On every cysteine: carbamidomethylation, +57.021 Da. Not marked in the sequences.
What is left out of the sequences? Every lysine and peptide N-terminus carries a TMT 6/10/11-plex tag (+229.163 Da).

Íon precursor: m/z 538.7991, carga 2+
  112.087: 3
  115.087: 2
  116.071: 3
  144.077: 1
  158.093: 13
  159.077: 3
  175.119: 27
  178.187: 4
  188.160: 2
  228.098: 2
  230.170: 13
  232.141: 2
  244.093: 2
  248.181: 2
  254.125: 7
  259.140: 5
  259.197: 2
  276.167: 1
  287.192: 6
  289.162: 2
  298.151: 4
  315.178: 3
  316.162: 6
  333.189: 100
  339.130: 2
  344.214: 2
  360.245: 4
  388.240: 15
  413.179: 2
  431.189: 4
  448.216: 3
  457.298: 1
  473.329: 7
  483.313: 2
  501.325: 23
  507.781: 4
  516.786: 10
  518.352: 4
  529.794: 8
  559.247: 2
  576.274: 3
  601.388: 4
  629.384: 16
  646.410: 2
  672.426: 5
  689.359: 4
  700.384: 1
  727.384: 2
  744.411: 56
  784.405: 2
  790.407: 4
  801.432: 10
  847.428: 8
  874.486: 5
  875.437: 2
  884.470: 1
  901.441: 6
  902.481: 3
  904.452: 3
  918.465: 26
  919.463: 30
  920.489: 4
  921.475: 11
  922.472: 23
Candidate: GTLQDGTR
ID confidence: 99%
PTMs: only the fixed ones
Formula: C41[13C]4H78N13[15N]O16
Monoisotopic mass: 1075.5825 Da
Intensity explained: 67%
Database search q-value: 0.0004
Observed mass: 1075.584 Da
Peaks accounted for: 175.119: y1, 276.167: y2, 333.189: y3, 448.216: y4, 576.274: y5, 689.359: y6, 790.407: y7, 287.192: b1, 388.240: b2, 501.325: b3, 629.384: b4, 744.411: b5, 801.432: b6, 902.481: b7, 158.093: y1-17, 259.140: y2-17, 315.178: y3-18, 316.162: y3-17, 431.189: y4-17, 559.247: y5-17, 483.313: b3-18, 727.384: b5-17, 784.405: b6-17, 884.470: b7-18, 259.197: a1, 360.245: a2, 473.329: a3, 601.388: a4, 874.486: a7, 529.794: prec-18^2+, 159.077: int GT, 244.093: int QD, 112.087: imm R-17, 230.170: intact tag

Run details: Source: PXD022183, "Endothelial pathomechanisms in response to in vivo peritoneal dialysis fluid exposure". This sample is of Homo sapiens origin. The study examines how exposure to conventional glucose-based peritoneal dialysis fluid changes the proteome of peritoneal vascular endothelium. Omental arterioles were micro-dissected from biopsies of children on peritoneal dialysis and of age-matched controls with normal renal function, then compared by TMT multiplexed proteomics; a parallel in vitro endothelial cell model tested dialysis fluid with and without alanyl-glutamine. The digest was prepared with trypsin. Instrument: Q Exactive, HCD.